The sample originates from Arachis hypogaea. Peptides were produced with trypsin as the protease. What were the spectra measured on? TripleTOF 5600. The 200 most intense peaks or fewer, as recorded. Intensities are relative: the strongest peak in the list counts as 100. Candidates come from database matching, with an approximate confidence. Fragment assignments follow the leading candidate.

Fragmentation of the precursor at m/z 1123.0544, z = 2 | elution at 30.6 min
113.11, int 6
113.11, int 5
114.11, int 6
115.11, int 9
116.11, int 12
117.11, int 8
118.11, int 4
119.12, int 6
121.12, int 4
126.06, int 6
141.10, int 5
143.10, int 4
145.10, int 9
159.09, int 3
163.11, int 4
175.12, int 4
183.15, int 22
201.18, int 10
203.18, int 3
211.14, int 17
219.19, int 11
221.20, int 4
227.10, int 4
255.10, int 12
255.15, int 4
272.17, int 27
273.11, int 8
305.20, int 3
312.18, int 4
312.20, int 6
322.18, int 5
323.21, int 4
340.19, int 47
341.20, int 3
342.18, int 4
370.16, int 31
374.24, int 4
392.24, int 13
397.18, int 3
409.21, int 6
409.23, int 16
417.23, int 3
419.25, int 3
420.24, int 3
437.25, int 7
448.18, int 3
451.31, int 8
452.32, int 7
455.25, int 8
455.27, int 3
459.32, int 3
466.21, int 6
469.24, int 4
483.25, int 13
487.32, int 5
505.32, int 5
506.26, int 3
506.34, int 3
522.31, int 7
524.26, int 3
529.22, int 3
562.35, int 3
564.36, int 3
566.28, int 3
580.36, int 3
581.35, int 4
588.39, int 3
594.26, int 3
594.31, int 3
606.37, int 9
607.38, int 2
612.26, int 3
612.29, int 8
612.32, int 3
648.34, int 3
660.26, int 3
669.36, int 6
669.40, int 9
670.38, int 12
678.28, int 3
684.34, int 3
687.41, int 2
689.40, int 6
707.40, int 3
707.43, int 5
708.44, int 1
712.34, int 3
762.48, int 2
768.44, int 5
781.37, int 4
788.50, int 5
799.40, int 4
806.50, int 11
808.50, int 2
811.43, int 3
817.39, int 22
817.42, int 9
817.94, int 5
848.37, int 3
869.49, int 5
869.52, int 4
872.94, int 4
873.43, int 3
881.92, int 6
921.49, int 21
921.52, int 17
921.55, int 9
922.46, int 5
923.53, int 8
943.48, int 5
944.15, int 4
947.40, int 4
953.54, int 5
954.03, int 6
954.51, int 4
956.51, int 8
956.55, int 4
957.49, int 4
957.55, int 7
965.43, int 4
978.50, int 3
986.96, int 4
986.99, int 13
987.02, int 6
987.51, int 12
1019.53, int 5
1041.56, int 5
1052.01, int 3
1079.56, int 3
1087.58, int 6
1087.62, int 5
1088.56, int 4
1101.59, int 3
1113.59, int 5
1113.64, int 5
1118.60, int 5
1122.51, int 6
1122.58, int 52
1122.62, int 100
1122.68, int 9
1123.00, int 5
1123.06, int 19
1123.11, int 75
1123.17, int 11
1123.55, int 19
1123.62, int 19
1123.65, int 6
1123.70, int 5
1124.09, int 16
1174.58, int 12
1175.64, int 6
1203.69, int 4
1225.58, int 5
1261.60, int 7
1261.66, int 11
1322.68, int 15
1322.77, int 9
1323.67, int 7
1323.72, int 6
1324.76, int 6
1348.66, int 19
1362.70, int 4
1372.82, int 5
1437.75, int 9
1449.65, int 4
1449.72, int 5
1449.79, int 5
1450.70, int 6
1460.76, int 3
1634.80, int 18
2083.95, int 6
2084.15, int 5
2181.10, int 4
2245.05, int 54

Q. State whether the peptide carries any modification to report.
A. Yes, namely acetylation on the N-terminus.

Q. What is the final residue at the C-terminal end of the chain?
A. The residue is arginine (R).

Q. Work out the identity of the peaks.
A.
- 175.12: y1
- 272.17: y2
- 409.23: y3
- 522.31: y4
- 768.44: y6
- 869.49: y7
- 956.55: y8
- 1087.58: y9
- 1261.66: y11
- 1348.66: y12
- 1449.72: y13
- 881.92: y16^2
- 986.99: y18^2
- 273.11: b2
- 370.16: b3
- 483.25: b4
- 612.29: b5
- 255.15: y2-NH3
- 872.94: y16-H2O^2
- 978.50: y18-NH3^2
- 255.10: b2-H2O
- 455.25: a4
- 340.19: internal EPI
- 113.11: reporter
- 113.11: reporter
- 114.11: reporter
- 115.11: reporter
- 116.11: reporter
- 117.11: reporter
- 118.11: reporter
- 119.12: reporter
- 121.12: reporter

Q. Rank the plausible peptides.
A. [Acetyl]-TEPIEPSTSSSMSTVFLHPR
Confidence: confident, 99%

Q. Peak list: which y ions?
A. y1, y2, y3, y4, y6, y7, y8, y9, y11, y12, y13, y16 and y18.